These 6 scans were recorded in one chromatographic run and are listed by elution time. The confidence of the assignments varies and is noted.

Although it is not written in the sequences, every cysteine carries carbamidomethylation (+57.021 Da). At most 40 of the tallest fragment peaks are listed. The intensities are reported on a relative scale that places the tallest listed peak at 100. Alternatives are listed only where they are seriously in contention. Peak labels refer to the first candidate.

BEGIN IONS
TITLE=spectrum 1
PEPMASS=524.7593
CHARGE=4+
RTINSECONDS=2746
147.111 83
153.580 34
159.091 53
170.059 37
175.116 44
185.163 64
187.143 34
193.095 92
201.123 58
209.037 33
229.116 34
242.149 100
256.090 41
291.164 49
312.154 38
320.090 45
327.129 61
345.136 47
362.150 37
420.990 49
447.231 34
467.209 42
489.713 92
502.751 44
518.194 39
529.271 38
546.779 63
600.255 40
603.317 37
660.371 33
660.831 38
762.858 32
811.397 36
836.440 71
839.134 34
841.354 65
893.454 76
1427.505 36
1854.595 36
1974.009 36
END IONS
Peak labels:
147.111: y1 +K
291.164: y3 +GS
529.271: y5 +TH
836.440: y8 +GHL
893.454: y9 +G
447.231: y9++
546.779: y11++ +AQ
603.317: y12++ +L
660.831: y13++ +D
762.858: y15++ +GM(+15.99)
345.136: b4
502.751: y10-NH3++
327.129: b4-H2O
320.090: int. GM(+15.99)D
Peptide candidates:
* AGDTILGM(+15.99)DLAQGGHLTHGSK via the M+1 peak (almost certain, 99%)
Modifications: oxidation on M8
Elemental formula: C87H143N27O31S
Observed mass: 2095.008 Da (M+1 peak)

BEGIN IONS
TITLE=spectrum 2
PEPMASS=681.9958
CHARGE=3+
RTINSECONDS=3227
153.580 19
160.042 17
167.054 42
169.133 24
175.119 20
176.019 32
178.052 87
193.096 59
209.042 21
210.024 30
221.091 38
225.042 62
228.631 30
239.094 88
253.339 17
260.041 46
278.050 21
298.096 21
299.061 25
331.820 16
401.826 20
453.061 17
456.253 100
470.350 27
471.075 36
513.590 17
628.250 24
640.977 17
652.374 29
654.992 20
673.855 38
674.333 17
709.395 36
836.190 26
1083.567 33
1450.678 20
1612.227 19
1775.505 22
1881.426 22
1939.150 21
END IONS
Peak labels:
175.119: y1 +R
456.253: y4 +PPS
228.631: y4++
652.374: y6 +PV
709.395: y7 +G
1450.678: y13
221.091: b2 +GY
193.096: a2
Peptide candidates:
* GYISTAAHCPFEGPVPPSR via the M+1 peak (highly likely, 90%)
Modifications: only the fixed ones
Elemental formula: C91H135N25O27S
Observed mass: 2042.966 Da (M+1 peak)

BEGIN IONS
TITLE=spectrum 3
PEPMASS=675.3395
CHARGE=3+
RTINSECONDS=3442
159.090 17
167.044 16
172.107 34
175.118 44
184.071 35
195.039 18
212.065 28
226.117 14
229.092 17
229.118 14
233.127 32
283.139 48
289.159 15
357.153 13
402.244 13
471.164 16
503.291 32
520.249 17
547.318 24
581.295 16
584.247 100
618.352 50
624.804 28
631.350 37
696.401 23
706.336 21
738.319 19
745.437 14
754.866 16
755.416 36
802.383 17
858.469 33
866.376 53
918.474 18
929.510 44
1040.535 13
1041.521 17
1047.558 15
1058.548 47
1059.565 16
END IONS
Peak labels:
175.118: y1 +R
289.159: y2 +N
402.244: y3 +L
503.291: y4 +T
631.350: y5 +Q
858.469: y7 +NL
929.510: y8 +A
1058.548: y9 +E
471.164: b4
584.247: b5 +L
738.319: b7 +PG
866.376: b8 +Q
1040.535: y9-H2O
1041.521: y9-NH3
520.249: b5-CH4SO
802.383: b15-H2O++
229.118: int. VE
283.139: int. PGQ
Peptide candidates:
* HM(+15.99)GELPGQVEANLQTLNR via the M+1 peak (almost certain, 98%)
Modifications: oxidation on M2
Elemental formula: C84H139N27O29S
Observed mass: 2022.997 Da (M+1 peak)

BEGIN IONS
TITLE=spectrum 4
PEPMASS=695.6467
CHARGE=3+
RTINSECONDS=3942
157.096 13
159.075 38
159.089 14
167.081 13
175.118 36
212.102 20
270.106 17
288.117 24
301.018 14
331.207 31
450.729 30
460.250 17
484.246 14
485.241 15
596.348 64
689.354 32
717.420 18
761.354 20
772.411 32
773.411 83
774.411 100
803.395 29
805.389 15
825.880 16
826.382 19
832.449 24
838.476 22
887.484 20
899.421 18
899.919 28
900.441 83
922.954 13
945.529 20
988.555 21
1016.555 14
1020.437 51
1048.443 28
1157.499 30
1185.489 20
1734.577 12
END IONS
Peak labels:
175.118: y1 +R
331.207: y3 +GV
460.250: y4 +E
689.354: y6 +TQ
803.395: y7 +N
900.441: y8 +P
450.729: y8++
825.880: y13++
899.421: y14++ +F
159.075: b2 +TG
288.117: b3 +E
1048.443: b8
1185.489: b9 +H
270.106: b3-H2O
1020.437: a8
1157.499: a9
159.089: imm W
826.382: y13++ iso1
899.919: y14++ iso1
Peptide candidates:
* TGEFEWYIHPNTQEGVR plus a sodium ion in place of a proton (+21.982 Da), site not determined (highly likely, 90%)
Observed mass: 2083.918 Da

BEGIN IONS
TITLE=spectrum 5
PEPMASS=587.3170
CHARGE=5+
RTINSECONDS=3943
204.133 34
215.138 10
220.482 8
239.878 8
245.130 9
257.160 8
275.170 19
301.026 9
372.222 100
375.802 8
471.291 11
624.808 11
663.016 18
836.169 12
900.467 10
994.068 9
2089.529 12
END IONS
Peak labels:
204.133: y2 +GK
275.170: y3 +A
372.222: y4 +P
471.291: y5 +V
257.160: y3-H2O
215.138: int. TL
Peptide candidates:
* WEDIKQEHAIQKPVTLSVIEDVPAGK via the M+2 peak (about even, 60%)
* anything else (about even, 40%)
Observed mass: 2931.549 Da (M+2 peak)

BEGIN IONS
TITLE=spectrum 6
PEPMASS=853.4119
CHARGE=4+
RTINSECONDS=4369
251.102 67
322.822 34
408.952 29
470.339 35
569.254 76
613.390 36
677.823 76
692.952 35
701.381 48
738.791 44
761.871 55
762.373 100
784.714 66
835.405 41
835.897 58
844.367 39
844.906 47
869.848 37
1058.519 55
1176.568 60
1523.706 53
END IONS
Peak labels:
701.381: y6
677.823: y12++
761.871: y14++ +PA
835.405: y15++ +F
251.102: b2 +SY
1058.519: b10
569.254: int. PPSSAE
762.373: y14++ iso1
Peptide candidates:
* SYVSQEPVPAPPSSAEIFPAPASHCTPELQSK via the M+2 peak (about even, 60%)
* anything else (about even, 40%)
Observed mass: 3409.618 Da (M+2 peak)

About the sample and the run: Taxonomy: Nitrospira moscoviensis. Sample details: run type: fraction series; strain: M-1; genome: NZ_CP011801.1; material: cells; medium: NOB mineral salts medium with nitrite; setting: membrane bioreactor, steady state; extract: soluble protein fraction, high pH reversed-phase fractionated; fraction: high pH fraction 5. The digestion used trypsin. Spectra were acquired on Q Exactive.